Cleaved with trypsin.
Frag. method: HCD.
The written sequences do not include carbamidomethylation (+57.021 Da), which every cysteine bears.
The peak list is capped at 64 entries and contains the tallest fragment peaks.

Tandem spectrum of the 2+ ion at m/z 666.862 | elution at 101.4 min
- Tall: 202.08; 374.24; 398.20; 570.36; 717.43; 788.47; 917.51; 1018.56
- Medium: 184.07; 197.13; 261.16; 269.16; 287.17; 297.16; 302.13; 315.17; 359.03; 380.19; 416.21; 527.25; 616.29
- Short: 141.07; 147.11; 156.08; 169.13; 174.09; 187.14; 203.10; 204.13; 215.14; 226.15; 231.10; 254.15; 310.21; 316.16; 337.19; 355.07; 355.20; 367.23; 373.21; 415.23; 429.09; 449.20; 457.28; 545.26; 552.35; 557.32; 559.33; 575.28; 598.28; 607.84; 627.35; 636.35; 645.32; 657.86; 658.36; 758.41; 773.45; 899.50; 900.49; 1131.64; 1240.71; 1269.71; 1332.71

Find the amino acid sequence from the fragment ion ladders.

From precursor m/z 666.862 and charge 2+, the neutral mass comes to 1331.709 Da.

y ladder (C-terminus first), start = water + proton (19.018):
y1 147.11: +128.09 = K
y2 204.13: +57.02 = G
y3 261.16: +57.03 = G
y4 374.24: +113.08 = L/I
y6 570.36: +196.12 = tentatively P + V, order unknown
y7 717.43: +147.07 = F
y8 788.47: +71.04 = A
y9 917.51: +129.04 = E
y10 1018.56: +101.05 = T
y11 1131.64: +113.08 = L/I
Spacing between the final y ion and MH+: 201.08 = tentatively N + S, order unknown

b series from the N-terminal end, starting value H+ (1.007):
b2 202.08: +201.07 = tentatively N + S, order unknown
b3 315.17: +113.09 = L/I
b4 416.21: +101.04 = T
b5 545.26: +129.05 = E
b6 616.29: +71.03 = A

From these steps alone: (201.07 Da)LTEAF(196.12 Da)LGGK. L = Leu or Ile.

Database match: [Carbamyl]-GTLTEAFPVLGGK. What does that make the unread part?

201.07 = [Carbamyl]-GT (calculated 201.075)
196.12 = PV (calculated 196.121)
Peptide mass: 1331.709 Da (calculated).

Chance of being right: 99%
Annotated peaks: 147.11: y1, 204.13: y2, 261.16: y3, 374.24: y4, 570.36: y6, 717.43: y7, 788.47: y8, 917.51: y9, 1018.56: y10, 1131.64: y11, 202.08: b2, 315.17: b3, 416.21: b4, 545.26: b5, 616.29: b6, 899.50: y9-H2O, 557.32: y11-H2O^2+, 607.84: y12-H2O^2+, 184.07: b2-H2O, 297.16: b3-H2O, 398.20: b4-H2O, 527.25: b5-H2O, 598.28: b6-H2O, 174.09: a2, 287.17: a3, 657.86: parent-H2O^2+, 1332.71: parent, 169.13: internal PV-CO, 187.14: internal TL-CO, 197.13: internal PV, 203.10: internal TE-CO, 215.14: internal TL, 231.10: internal TE, 302.13: internal TEA, 310.21: internal PVL, 316.16: internal AFP, 367.23: internal PVLG, 415.23: internal AFPV, 449.20: internal TEAF, 457.28: internal FPVL, 658.36: parent-H2O^2+ 13C